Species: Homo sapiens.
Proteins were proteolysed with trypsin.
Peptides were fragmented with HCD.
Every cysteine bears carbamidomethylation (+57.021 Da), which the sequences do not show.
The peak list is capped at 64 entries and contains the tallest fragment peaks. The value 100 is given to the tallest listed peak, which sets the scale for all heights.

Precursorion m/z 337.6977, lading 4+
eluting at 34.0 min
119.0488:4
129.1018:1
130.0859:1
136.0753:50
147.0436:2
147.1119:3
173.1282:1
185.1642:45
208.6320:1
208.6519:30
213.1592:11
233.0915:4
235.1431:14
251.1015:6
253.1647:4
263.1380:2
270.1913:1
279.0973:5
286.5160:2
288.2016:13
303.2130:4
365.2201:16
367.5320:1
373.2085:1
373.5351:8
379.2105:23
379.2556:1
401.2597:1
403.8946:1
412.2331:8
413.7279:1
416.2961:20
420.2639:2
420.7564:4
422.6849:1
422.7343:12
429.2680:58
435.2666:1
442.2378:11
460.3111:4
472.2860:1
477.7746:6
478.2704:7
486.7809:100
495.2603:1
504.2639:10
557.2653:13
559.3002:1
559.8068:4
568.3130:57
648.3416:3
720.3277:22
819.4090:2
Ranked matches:
1. LVYDGIRDIRK | 0.99
Mods: none; Chemical formula: C60H102N18O17; Theoretical neutral mass: 1346.7670 Da; Mass error: -4.0 ppm; Share of listed intensity explained: 77%; Source protein: Catenin alpha-1 (CTNNA1, P35221); Neutral mass: 1346.762 Da; Residues the ladder does not order: G5-D8
Peaks accounted for:
119.0488:4 [?]
129.1018:1 [y1-H2O]
130.0859:1 [y1-NH3]
136.0753:50 [immonium Y]
147.0436:2 [?]
147.1119:3 [y1]
173.1282:1 [?]
185.1642:45 [a2]
208.6320:1 [?]
208.6519:30 [y3++]
213.1592:11 [b2]
233.0915:4 [?]
235.1431:14 [internal VY-CO]
251.1015:6 [internal YD-CO]
253.1647:4 [?]
263.1380:2 [internal VY]
270.1913:1 [internal IR]
279.0973:5 [internal YD]
286.5160:2 [y7+++]
288.2016:13 [?]
303.2130:4 [y2]
365.2201:16 [?]
367.5320:1 [?]
373.2085:1 [?]
373.5351:8 [?]
379.2105:23 [y9+++]
379.2556:1 [?]
401.2597:1 [?]
403.8946:1 [?]
412.2331:8 [y10+++]
413.7279:1 [?]
416.2961:20 [y3]
420.2639:2 [y7-H2O++]
420.7564:4 [y7-NH3++]
422.6849:1 [?]
422.7343:12 [?]
429.2680:58 [y7++]
435.2666:1 [?]
442.2378:11 [internal DGIR]
460.3111:4 [?]
472.2860:1 [?]
477.7746:6 [y8-H2O++]
478.2704:7 [y8-NH3++]
486.7809:100 [y8++]
495.2603:1 [?]
504.2639:10 [?]
557.2653:13 [?]
559.3002:1 [?]
559.8068:4 [?]
568.3130:57 [y9++]
648.3416:3 [?]
720.3277:22 [?]
819.4090:2 [?]